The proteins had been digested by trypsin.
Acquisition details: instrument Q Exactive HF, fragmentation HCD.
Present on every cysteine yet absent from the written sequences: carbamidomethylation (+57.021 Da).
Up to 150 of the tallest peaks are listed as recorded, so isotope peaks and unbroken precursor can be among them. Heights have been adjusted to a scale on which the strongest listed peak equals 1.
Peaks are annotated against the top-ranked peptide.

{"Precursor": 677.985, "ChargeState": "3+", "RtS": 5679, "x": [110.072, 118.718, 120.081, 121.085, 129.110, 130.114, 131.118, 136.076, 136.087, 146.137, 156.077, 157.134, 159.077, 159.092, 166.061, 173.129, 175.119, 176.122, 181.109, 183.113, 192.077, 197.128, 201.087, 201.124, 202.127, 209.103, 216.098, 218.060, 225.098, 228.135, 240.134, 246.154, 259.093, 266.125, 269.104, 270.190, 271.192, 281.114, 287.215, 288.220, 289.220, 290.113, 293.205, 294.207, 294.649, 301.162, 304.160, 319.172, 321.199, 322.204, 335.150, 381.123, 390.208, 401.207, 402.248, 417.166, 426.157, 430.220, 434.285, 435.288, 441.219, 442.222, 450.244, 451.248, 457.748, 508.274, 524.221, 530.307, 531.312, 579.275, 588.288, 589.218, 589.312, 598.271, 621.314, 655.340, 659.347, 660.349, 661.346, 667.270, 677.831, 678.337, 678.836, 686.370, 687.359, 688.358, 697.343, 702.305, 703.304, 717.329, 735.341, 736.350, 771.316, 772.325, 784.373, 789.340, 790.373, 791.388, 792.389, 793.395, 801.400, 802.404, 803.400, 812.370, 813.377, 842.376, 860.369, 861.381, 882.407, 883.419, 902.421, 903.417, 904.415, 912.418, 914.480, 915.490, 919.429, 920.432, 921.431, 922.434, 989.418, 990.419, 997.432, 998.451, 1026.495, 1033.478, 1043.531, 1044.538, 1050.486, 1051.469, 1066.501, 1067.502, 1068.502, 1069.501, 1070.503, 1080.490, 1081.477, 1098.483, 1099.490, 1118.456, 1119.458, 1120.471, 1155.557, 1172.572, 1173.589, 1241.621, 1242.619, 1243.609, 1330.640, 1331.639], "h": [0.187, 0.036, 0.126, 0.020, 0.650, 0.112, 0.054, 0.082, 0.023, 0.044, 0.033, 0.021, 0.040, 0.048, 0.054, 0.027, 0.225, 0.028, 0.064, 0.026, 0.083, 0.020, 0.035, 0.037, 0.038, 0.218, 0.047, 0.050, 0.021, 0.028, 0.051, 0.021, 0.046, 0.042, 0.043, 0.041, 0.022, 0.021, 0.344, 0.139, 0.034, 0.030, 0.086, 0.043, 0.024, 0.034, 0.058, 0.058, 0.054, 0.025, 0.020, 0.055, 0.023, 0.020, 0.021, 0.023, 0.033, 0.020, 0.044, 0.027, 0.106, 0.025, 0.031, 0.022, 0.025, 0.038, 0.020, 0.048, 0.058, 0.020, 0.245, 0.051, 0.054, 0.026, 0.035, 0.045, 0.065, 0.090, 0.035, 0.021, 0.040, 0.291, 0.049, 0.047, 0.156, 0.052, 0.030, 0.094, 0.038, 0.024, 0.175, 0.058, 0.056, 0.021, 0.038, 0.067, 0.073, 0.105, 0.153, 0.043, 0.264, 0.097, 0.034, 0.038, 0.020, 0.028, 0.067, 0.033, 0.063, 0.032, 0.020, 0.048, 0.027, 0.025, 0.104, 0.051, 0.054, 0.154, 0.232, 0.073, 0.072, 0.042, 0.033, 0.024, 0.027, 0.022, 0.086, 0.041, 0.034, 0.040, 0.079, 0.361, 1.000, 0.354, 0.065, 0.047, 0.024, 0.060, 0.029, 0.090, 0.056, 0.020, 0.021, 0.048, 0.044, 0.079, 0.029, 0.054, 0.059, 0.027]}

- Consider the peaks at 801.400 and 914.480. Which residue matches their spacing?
  The interval measures 113.080 and matches leucine or isoleucine (L/I), residue mass 113.084.

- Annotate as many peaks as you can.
  175.12 (y1+ +R), 304.16 (y2+ +E), 441.22 (y3+ +H), 588.29 (y4+ +F), 294.65 (y4++), 687.36 (y5+ +V), 801.40 (y6+ +N), 401.21 (y6++), 914.48 (y7+ +L), 457.75 (y7++), 1043.53 (y8+ +E), 1172.57 (y9+ +E), 1243.61 (y10+ +A), 1330.64 (y11+ +S), 912.42 (y15++), 209.10 (b2+ +AH), 266.13 (b3+ +G), 426.16 (b4+ +C), 589.22 (b5+ +Y), 702.31 (b6+ +L), 789.34 (b7+ +S), 860.37 (b8+ +A), 989.42 (b9+ +E), 1118.46 (b10+ +E), 784.37 (y6-NH3+), 1026.50 (y8-NH3+), 1155.56 (y9-NH3+), 903.42 (y15-H2O++), 771.32 (b7-H2O+), 181.11 (a2+), 381.12 (internal GCY), 524.22 (internal CYLS), 110.07 (H immonium), 120.08 (F immonium), 136.08 (Y immonium), 121.09 (F immonium isotope), 176.12 (y1+ isotope), 442.22 (y3+ isotope), 688.36 (y5+ isotope), 703.30 (b6+ isotope), 772.33 (b7-H2O+ isotope), 802.40 (y6+ isotope), 915.49 (y7+ isotope), 990.42 (b9+ isotope), 1044.54 (y8+ isotope), 1119.46 (b10+ isotope), 1120.47 (b10+ 2nd isotope), 1331.64 (y11+ isotope)

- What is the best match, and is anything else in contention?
  1) AHGCYLSAEELNVFHER, secure, 99%

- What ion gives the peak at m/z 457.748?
  The ion y7++ gives the peak at m/z 457.748; it corresponds to the last 7 residues (LNVFHER), charge 2+.

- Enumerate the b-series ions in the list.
  b2, b3, b4, b5, b6, b7, b8, b9 and b10.